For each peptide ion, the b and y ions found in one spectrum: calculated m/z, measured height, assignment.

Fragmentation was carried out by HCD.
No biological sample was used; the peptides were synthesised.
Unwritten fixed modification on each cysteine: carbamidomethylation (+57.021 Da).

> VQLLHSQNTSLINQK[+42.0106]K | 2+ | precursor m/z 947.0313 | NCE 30
147.11 130 y_1
228.13 999 b_2
317.22 599 y_2
341.22 999 b_3
445.28 180 y_3
454.30 170 b_4
559.32 829 y_4
591.36 490 b_5
611.33 30 b_11++
672.40 280 y_5
678.39 210 b_6
720.38 529 y_12++
776.93 170 y_13++
785.49 140 y_6
806.45 100 b_7
833.47 200 y_14++
872.52 180 y_7
873.98 40 b_15++
920.49 150 b_8
973.57 130 y_8
1021.54 100 b_9
1087.61 190 y_9
1215.67 130 y_10
1221.66 160 b_11
1302.70 589 y_11
1334.74 210 b_12
1439.76 390 y_12
1448.79 110 b_13
1552.84 40 y_13
1576.84 120 b_14

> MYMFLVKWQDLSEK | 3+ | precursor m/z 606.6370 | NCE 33
147.11 190 y_1
276.16 120 y_2
295.11 999 b_2
363.19 260 y_3
426.15 130 b_3
476.27 350 y_4
517.27 350 y_8++
566.80 230 y_9++
573.22 10 b_4
591.30 240 y_5
623.35 280 y_10++
686.30 10 b_5
696.88 529 y_11++
719.36 260 y_6
762.40 519 y_12++
843.93 260 y_13++
905.44 819 y_7
1033.53 579 y_8
1099.55 10 b_8
1132.60 300 y_9
1245.68 130 y_10
1392.75 60 y_11

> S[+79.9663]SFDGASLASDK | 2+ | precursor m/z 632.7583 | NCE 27
147.11 100 y_1
255.04 20 b_2
262.14 70 y_2
349.17 150 y_3
402.11 100 b_3
420.21 150 y_4
505.74 70 y_10++
533.29 70 y_5
620.33 310 y_6
691.36 140 y_7
748.38 569 y_8
863.41 999 y_9
1010.48 140 y_10
1097.51 40 y_11

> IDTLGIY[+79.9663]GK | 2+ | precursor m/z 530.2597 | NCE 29
204.13 30 y_2
229.12 310 b_2
330.17 250 b_3
365.68 20 y_6++
416.20 20 y_7++
447.16 240 y_3
500.27 30 b_5
560.25 120 y_4
617.27 999 y_5
730.35 260 y_6
831.40 410 y_7
946.43 300 y_8

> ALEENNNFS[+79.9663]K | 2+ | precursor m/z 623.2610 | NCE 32
147.11 120 y_1
185.13 999 b_2
314.11 130 y_2
314.17 160 b_3
443.21 30 b_4
461.18 30 y_3
557.26 50 b_5
575.22 100 y_4
689.27 120 y_5
803.31 180 y_6
932.35 160 y_7
1061.39 240 y_8

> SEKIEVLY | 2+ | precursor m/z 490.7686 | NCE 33
182.08 999 y_1
217.08 50 b_2
295.17 180 y_2
345.18 90 b_3
458.26 180 b_4
587.30 340 b_5
686.37 539 b_6
764.46 30 y_6
799.46 130 b_7

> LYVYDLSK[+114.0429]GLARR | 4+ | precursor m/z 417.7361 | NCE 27
175.12 20 y_1
277.15 120 b_2
286.68 30 y_5++
338.88 20 y_8+++
376.22 40 b_3
407.75 60 y_6++
431.57 40 y_10+++
451.27 290 y_7++
464.60 20 y_11+++
507.81 260 y_8++
565.33 599 y_9++
646.86 999 y_10++
654.31 20 b_5
696.39 90 y_11++

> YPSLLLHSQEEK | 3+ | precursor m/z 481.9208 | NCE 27
147.11 61 y_1
261.12 81 b_2
276.16 101 y_2
379.18 81 y_6++
405.20 20 y_3
435.72 40 y_7++
492.26 81 y_8++
533.26 20 y_4
548.80 121 y_9++
574.32 20 b_5
584.80 30 b_10++
592.32 615 y_10++
620.29 172 y_5
640.85 999 y_11++
649.32 20 b_11++
757.35 212 y_6
870.43 121 y_7
983.52 81 y_8
1096.60 20 y_9

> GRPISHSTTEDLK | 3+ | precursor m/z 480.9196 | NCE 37
147.11 939 y_1
214.13 430 b_2
260.20 999 y_2
311.18 330 b_3
324.68 400 b_6++
368.20 450 b_7++
375.22 140 y_3
418.72 100 b_8++
424.27 280 b_4
469.25 80 b_9++
504.27 80 y_4
511.30 909 b_5
533.77 80 b_10++
591.28 290 b_11++
605.31 130 y_5
648.36 430 b_6
706.36 160 y_6
735.39 130 b_7
793.39 200 y_7
836.44 40 b_8
1017.48 30 y_9
1181.55 50 b_11

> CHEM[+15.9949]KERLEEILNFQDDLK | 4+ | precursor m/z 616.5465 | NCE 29
147.11 80 y_1
260.20 140 y_2
298.10 90 b_2
383.19 120 y_6++
440.21 30 y_7++
453.53 80 b_10+++
490.25 200 y_4
615.27 60 b_9++
618.31 190 y_5
679.79 759 b_10++
736.34 999 b_11++
765.38 280 y_6
792.88 320 b_12++
849.90 280 b_13++
879.42 350 y_7
923.43 60 b_14++

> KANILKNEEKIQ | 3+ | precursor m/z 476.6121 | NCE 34
147.08 999 y_1
200.14 350 b_2
260.16 350 y_2
314.18 100 b_3
388.26 275 y_3
391.75 50 b_7++
427.27 375 b_4
444.74 200 y_7++
456.27 50 b_8++
501.28 125 y_8++
517.30 275 y_4
520.79 75 b_9++
540.35 325 b_5
557.83 50 y_9++
584.84 125 b_10++
614.85 150 y_10++
641.38 75 b_11++
646.34 225 y_5
650.37 300 y_11++
668.45 100 b_6
760.38 325 y_6
888.48 175 y_7
1001.56 50 y_8
1040.57 75 b_9

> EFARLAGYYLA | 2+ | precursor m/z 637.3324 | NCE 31
203.14 460 y_2
277.12 20 b_2
366.20 40 y_3
454.73 90 b_8++
504.26 50 b_4
536.27 10 b_9++
617.34 40 b_5
688.38 90 b_6
745.40 130 b_7
908.46 809 b_8
997.55 30 y_9
1071.53 999 b_9
1184.61 20 b_10

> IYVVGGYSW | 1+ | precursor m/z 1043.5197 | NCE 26
205.10 60 y_1
277.15 490 b_2
292.13 420 y_2
376.22 999 b_3
455.19 100 y_3
475.29 250 b_4
512.21 50 y_4
532.31 150 b_5
569.24 390 y_5
589.33 460 b_6
668.30 799 y_6
752.40 679 b_7
767.37 330 y_7
839.43 320 b_8
930.44 50 y_8

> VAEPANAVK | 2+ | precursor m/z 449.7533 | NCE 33
147.11 310 y_1
171.11 899 b_2
216.13 40 y_4++
246.18 90 y_2
300.18 160 y_6++
317.22 120 y_3
431.26 180 y_4
502.30 170 y_5
599.35 999 y_6
653.33 50 b_7
728.39 330 y_7
799.43 310 y_8